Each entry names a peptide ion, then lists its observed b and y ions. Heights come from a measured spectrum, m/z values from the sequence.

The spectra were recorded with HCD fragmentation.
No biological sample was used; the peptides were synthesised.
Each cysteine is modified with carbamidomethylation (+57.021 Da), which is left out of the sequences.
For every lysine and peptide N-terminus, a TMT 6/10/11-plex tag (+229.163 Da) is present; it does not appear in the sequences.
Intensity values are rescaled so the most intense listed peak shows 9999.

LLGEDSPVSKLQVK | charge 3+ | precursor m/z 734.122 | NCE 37
[
343.254  7499 <b1+>
376.276  5000 <y1+>
456.338  3750 <b2+>
475.344  3125 <y2+>
513.360  1250 <b3+>
537.376  1250 <y5++>
580.892  3125 <y6++>
603.403  3750 <y3+>
642.402  1875 <b4+>
678.953  3750 <y8++>
716.487  3125 <y4+>
722.469  9999 <y9++>
742.940  3125 <b10++>
757.429  8124 <b5+>
779.982  1875 <y10++>
799.482  2500 <b11++>
844.461  3125 <b6+>
863.511  3750 <b12++>
873.014  5000 <y12++>
913.045  1875 <b13++>
929.556  5624 <y13++>
1040.583  1250 <b8+>
1127.615  625 <b9+>
1160.777  1250 <y6+>
1356.898  625 <y8+>
]

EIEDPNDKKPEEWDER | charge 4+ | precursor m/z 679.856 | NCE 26
[
175.119  233 <y1+>
304.162  3022 <y2+>
558.979  698 <y9+++>
667.686  9999 <y12+++>
716.366  4419 <b4+>
805.088  5346 <b14+++>
848.102  465 <b15+++>
]

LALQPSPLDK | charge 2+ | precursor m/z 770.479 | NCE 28
[
343.254  2700 <b1+>
376.276  5898 <y1+>
414.291  3300 <b2+>
443.266  200 <y6++>
491.303  600 <y2+>
527.375  4299 <b3+>
655.434  9999 <b4+>
701.440  1800 <y4+>
752.487  200 <b5+>
788.472  700 <y5+>
839.519  1000 <b6+>
885.524  8700 <y6+>
1013.583  700 <y7+>
1049.656  200 <b8+>
1126.667  700 <y8+>
1164.683  1300 <b9+>
1197.704  800 <y9+>
]

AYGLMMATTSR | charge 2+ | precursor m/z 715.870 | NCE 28
[
175.119  4699 <y1+>
262.151  1000 <y2+>
301.207  9999 <b1+>
363.199  800 <y3+>
464.271  5000 <b2+>
521.292  1899 <b3+>
535.283  1700 <y5+>
634.376  4199 <b4+>
666.324  2099 <y6+>
765.417  4899 <b5+>
797.364  3200 <y7+>
896.457  3401 <b6+>
910.448  1200 <y8+>
967.470  8398 <y9+>
1068.542  1999 <b8+>
1130.533  6801 <y10+>
1169.590  1200 <b9+>
1256.622  1000 <b10+>
]

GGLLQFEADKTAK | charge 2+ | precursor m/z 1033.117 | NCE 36
[
287.192  1000 <b1+>
344.213  1800 <b2+>
376.276  8900 <y1+>
447.313  2300 <y2+>
457.297  4799 <b3+>
548.361  1500 <y3+>
570.381  4599 <b4+>
684.400  1899 <y8++>
698.440  8598 <b5+>
748.430  1899 <y9++>
845.508  3300 <b6+>
905.618  9999 <y4+>
974.551  3200 <b7+>
1020.645  1500 <y5+>
1045.588  1600 <b8+>
1091.682  2900 <y6+>
1160.615  5898 <b9+>
1220.725  2400 <y7+>
1367.793  3000 <y8+>
1495.852  1999 <y9+>
1608.936  1300 <y10+>
]

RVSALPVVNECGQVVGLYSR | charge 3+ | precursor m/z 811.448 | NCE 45
[
175.119  2700 <y1+>
193.639  300 <b1++>
262.151  1000 <y2+>
286.690  1000 <b3++>
322.208  1800 <b4++>
378.750  3899 <b5++>
386.271  1400 <b1+>
425.214  1100 <y3+>
427.276  9999 <b6++>
476.811  3798 <b7++>
485.340  200 <b2+>
526.345  1100 <b8++>
538.298  500 <y4+>
572.372  1000 <b3+>
583.366  800 <b9++>
595.320  3200 <y5+>
643.409  3501 <b4+>
647.888  500 <b10++>
694.388  2700 <y6+>
756.493  5600 <b5+>
793.457  1800 <y7+>
820.443  100 <b13++>
853.546  800 <b6+>
921.515  500 <y8+>
952.614  2199 <b7+>
978.537  1899 <y9+>
1051.682  500 <b8+>
1138.567  1500 <y10+>
1165.725  400 <b9+>
1267.610  400 <y11+>
1294.768  200 <b10+>
1381.653  700 <y12+>
1480.721  300 <y13+>
]

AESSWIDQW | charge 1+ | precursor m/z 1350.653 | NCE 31
[
301.207  700 <b1+>
430.250  2099 <b2+>
517.282  1400 <b3+>
604.314  4199 <b4+>
790.393  5000 <b5+>
903.477  3200 <b6+>
1018.504  9999 <b7+>
1146.563  2400 <b8+>
]

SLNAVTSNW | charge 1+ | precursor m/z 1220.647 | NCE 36
[
205.097  100 <y1+>
317.202  3200 <b1+>
319.140  200 <y2+>
430.286  2500 <b2+>
544.329  9999 <b3+>
615.366  9599 <b4+>
714.435  3999 <b5+>
815.482  1400 <b6+>
902.514  500 <b7+>
1016.557  300 <b8+>
]

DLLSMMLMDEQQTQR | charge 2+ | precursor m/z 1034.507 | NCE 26
[
175.119  2600 <y1+>
303.178  800 <y2+>
345.197  5297 <b1+>
404.225  1400 <y3+>
458.281  4399 <b2+>
532.284  1100 <y4+>
571.365  7997 <b3+>
658.397  3300 <b4+>
660.342  3401 <y5+>
789.385  9999 <y6+>
904.412  2300 <y7+>
920.478  3401 <b6+>
1148.536  1700 <y9+>
1164.603  1000 <b8+>
1279.630  4199 <b9+>
1408.672  700 <b10+>
1410.617  500 <y11+>
1497.649  1100 <y12+>
1536.731  100 <b11+>
1610.734  400 <y13+>
]